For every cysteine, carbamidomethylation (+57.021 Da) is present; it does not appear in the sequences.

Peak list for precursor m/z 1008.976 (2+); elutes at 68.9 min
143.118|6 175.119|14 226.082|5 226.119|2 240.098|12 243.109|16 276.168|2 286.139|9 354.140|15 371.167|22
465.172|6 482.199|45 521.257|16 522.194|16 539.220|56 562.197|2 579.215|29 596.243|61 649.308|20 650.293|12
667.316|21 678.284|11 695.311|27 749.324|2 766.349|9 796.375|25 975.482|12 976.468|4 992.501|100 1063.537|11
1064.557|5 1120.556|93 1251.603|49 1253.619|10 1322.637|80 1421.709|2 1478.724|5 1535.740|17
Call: [Gln->pyro-Glu]-QQNQGGVAMGAPVFQGGMTR
Certainty: very strong
Modifications: cyclisation to pyroglutamate on the N-terminus | Monoisotopic mass: 2015.9306 Da | Share of listed intensity explained: 94% | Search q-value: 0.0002 | Residues the ladder does not order: Q1-Q2, P12-V13, G16-M18
Peaks accounted for:
mz,ion
175.119,y1
226.119,int GAP
240.098,b2
243.109,int QN
276.168,y2
354.140,b3
371.167,int QNQ
465.172,b4-NH3
482.199,b4
521.257,y5
522.194,b5-NH3
539.220,b5
579.215,b6-NH3
596.243,b6
649.308,y6
667.316,a7
678.284,b7-NH3
695.311,b7
749.324,b8-NH3
766.349,b8
796.375,y7
975.482,y9-NH3
992.501,y9
1063.537,y10
1120.556,y11
1251.603,y12
1322.637,y13
1421.709,y14
1478.724,y15
1535.740,y16

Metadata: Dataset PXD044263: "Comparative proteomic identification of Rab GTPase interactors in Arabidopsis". Species of origin: Arabidopsis thaliana. Recorded for this sample: strain: Col-0; material: roots; treatment: naphthyl acetic acid; dose: 5 µM; time: 3 days after treatment (17 days growth); medium: 0.3x Murashige and Skoog, 1% sucrose, liquid; extract: anti-GFP co-immunoprecipitation of crosslinked microsomes. The protease used was trypsin. MS used: Q Exactive.